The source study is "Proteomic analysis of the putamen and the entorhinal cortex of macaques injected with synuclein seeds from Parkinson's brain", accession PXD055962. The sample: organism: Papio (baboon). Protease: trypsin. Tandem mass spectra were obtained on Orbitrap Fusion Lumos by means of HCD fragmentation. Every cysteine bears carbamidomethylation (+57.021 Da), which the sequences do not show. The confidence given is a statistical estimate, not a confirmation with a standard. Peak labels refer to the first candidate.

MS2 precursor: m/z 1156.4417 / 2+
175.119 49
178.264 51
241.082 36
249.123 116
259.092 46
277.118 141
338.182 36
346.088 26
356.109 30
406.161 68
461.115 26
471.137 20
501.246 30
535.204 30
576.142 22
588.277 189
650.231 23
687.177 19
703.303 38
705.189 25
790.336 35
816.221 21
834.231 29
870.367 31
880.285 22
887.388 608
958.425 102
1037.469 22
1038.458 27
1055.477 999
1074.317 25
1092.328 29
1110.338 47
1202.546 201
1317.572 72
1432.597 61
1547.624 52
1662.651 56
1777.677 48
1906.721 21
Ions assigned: 175.119 [y1], 241.082 [int. EE-18], 249.123 [a2], 259.092 [int. EE], 277.118 [b2], 338.182 [y2], 346.088 [int. DDD], 406.161 [b3], 461.115 [int. DDDD], 501.246 [y3], 535.204 [b4], 588.277 [y4], 650.231 [b5], 703.303 [y5], 790.336 [y6], 870.367 [y7-17], 880.285 [b7], 887.388 [y7], 958.425 [y8], 1037.469 [y9-18], 1038.458 [y9-17], 1055.477 [y9], 1092.328 [b9-18], 1110.338 [b9], 1202.546 [y10], 1317.572 [y11], 1432.597 [y12], 1547.624 [y13], 1662.651 [y14], 1777.677 [y15], 1906.721 [y16]
ID: FEEEDDDDDFPAPSDSYYR
Conf.: almost certain
Mods: none
Theoretical neutral mass: 2310.8713 Da
Mass error: -1.1 ppm
Bond coverage: 17 of 18
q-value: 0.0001